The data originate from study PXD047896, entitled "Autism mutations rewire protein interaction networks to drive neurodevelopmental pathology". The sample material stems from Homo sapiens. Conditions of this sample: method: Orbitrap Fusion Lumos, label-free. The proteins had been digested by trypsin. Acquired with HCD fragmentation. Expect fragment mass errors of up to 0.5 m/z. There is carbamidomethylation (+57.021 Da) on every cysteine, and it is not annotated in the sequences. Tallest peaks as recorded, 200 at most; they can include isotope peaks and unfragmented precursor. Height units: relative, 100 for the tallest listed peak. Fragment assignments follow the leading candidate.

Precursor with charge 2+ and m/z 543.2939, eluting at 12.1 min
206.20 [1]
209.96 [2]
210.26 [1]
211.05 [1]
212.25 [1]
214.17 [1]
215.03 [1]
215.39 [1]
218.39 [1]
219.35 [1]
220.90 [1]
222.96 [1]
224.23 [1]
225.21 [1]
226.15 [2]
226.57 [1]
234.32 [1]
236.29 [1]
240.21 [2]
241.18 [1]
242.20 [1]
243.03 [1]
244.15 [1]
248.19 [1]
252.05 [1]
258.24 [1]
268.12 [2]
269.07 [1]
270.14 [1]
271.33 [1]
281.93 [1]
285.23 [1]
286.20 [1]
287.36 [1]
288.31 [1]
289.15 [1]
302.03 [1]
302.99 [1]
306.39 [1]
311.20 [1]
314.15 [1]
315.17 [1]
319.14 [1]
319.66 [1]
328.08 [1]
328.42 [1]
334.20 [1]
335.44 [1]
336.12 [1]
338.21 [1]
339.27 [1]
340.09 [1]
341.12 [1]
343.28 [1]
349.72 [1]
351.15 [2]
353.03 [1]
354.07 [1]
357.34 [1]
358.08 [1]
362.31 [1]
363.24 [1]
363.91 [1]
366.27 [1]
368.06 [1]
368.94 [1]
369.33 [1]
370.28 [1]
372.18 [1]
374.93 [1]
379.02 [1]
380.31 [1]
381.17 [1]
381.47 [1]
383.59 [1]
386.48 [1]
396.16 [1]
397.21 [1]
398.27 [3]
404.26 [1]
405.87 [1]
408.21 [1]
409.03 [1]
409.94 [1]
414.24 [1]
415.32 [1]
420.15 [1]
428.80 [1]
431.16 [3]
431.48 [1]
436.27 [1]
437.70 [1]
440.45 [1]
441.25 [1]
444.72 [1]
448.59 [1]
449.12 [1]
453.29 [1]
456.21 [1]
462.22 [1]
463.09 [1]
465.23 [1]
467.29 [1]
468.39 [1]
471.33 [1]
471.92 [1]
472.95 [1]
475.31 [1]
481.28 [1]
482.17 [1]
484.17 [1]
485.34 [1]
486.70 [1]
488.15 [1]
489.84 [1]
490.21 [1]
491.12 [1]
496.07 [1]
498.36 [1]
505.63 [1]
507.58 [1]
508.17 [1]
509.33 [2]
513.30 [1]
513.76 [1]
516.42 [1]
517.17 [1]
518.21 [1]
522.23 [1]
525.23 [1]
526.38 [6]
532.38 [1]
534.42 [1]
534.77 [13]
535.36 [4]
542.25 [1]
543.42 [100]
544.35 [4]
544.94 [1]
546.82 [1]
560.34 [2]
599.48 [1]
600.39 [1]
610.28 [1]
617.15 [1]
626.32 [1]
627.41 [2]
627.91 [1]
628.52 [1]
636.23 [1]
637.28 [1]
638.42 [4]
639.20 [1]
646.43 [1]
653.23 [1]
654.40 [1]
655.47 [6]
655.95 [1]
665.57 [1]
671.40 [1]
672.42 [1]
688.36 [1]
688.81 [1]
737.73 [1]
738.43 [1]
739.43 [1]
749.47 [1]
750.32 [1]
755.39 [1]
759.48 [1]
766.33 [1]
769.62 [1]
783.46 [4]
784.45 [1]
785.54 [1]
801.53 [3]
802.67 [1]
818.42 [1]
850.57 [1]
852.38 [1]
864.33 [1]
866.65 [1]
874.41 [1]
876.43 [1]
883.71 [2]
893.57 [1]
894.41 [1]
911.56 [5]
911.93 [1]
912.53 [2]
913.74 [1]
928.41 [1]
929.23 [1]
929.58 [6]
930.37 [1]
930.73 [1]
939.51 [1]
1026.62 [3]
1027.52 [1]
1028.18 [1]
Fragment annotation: 431.16: y3, 560.34: y4, 688.36: y5, 801.53: y6, 929.58: y7, 285.23: b2, 398.27: b3, 526.38: b4, 655.47: b5, 783.46: b6, 911.56: b7, 414.24: y3-NH3, 671.40: y5-NH3, 268.12: b2-NH3, 380.31: b3-H2O, 509.33: b4-NH3, 638.42: b5-NH3, 894.41: b7-NH3, 370.28: a3, 627.41: a5, 534.77: parent-H2O^2+, 381.17: b3-H2O M+1, 784.45: b6 M+1, 802.67: y6 M+1
Candidates:
#1 RQLQEQQR (99%)
Modifications: none; Elemental formula: C43H76N18O15; Calculated mass: 1084.5738 Da; Mass error: -0.5 ppm; Explained intensity: 27%; Protein: Protein enabled homolog (ENAH, Q8N8S7); Protein positions: 145-152; Protein's organism: Homo sapiens; Measured neutral mass: 1084.573 Da; Residues the ladder does not order: none